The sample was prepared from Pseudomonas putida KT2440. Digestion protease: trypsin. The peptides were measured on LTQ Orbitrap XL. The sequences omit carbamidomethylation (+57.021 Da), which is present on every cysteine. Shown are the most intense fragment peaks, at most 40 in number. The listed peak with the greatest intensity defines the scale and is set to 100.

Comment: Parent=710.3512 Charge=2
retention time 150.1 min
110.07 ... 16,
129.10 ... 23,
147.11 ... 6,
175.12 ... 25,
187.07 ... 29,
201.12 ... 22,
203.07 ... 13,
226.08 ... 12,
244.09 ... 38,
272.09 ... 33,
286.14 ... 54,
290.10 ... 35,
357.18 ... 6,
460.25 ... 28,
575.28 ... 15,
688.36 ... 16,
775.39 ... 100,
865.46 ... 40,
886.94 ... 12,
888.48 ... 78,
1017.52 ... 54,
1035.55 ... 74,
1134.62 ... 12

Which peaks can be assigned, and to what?
m/z 175.12: y_1
m/z 460.25: y_4
m/z 575.28: y_5
m/z 688.36: y_6
m/z 775.39: y_7
m/z 888.48: y_8
m/z 1017.52: y_9
m/z 203.07: b_2
m/z 290.10: b_3
m/z 272.09: b_3-H2O
m/z 201.12: int(SL)
m/z 286.14: int(LDG)

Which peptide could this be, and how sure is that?
SDSLELSLDGVER - near certain

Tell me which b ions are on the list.
b2 and b3.

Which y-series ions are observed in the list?
y1, y4, y5, y6, y7, y8 and y9.